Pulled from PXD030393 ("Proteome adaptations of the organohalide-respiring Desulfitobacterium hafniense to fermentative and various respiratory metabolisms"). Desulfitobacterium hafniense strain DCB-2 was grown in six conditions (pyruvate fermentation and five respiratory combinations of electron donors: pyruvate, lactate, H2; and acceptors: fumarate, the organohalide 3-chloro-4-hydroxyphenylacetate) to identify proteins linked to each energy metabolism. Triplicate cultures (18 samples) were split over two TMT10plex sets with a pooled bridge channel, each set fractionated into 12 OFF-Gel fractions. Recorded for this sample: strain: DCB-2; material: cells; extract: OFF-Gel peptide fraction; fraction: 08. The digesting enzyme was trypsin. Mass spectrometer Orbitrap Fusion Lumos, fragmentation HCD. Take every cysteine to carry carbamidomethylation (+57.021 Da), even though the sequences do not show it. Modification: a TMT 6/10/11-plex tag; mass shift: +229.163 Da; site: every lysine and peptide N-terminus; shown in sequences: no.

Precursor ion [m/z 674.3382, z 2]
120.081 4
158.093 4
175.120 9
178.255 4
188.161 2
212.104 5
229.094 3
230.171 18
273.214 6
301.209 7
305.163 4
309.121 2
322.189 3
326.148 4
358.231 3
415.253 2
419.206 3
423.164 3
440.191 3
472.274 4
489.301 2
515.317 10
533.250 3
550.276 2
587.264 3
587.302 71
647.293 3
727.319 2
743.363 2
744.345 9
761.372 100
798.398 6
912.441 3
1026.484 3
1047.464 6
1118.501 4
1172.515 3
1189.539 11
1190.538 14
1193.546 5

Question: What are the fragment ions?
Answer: {"y(1)": 175.120, "y(2)": 322.189, "y(4)": 550.276, "y(6)": 761.372, "y(10)": 1047.464, "b(1)": 301.209, "b(2)": 358.231, "b(3)": 415.253, "b(4)": 472.274, "b(5)": 587.302, "b(7)": 798.398, "b(8)": 912.441, "b(9)": 1026.484, "y(1)-NH3": 158.093, "y(2)-NH3": 305.163, "y(3)-NH3": 419.206, "y(4)-NH3": 533.250, "y(5)-NH3": 647.293, "y(6)-NH3": 744.345, "a(1)": 273.214, "int(PN)": 212.104, "int(NN)": 229.094, "int(PNN)": 326.148, "int(PNNN)": 440.191, "int(PNNNF)": 587.264, "F immonium": 120.081, "tag ion": 230.171}

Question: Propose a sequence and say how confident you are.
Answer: AGGGDPNNNFR (99%)